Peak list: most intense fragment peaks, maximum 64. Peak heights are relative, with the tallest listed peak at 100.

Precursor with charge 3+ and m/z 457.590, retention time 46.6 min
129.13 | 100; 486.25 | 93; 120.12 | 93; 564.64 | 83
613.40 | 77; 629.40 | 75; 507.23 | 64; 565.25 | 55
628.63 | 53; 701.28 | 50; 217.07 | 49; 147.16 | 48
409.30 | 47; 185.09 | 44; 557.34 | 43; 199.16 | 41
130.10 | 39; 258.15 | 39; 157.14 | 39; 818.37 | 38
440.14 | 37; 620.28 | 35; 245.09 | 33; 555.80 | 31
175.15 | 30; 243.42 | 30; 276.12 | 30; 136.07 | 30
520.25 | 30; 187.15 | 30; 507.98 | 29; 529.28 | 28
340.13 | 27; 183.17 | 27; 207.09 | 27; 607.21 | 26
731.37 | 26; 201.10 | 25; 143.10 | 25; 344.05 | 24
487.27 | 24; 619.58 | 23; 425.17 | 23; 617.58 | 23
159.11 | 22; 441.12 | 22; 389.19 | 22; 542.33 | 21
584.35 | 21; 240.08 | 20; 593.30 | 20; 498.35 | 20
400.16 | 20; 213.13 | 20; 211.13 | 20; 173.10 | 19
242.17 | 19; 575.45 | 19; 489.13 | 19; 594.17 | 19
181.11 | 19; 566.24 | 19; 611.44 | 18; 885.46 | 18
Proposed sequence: DELKTNLAPLEK
ID confidence: 99%
PTMs: none | Source protein: Uncharacterized protein (A0A913WWE5) | Location: 472-483
Annotation: y1 at 147.16, y2 at 276.12, y3 at 389.19, y5 at 557.34, y9^2+ at 507.23, y11^2+ at 628.63, b2 at 245.09, b6 at 701.28, y1-H2O at 129.13, y9-H2O^2+ at 498.35, b3-H2O at 340.13, a2 at 217.07, y4 or b4 at 486.25, y8 or b8 at 885.46

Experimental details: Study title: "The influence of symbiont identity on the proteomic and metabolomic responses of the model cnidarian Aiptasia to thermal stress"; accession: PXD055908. Source species: Exaiptasia diaphana. Sample details: material: host tissue fraction (symbionts removed). Proteolysis was carried out with trypsin. Spectra were recorded on Orbitrap Fusion Lumos using HCD fragmentation. Low-resolution MS/MS; allow 0.5 m/z on fragment masses.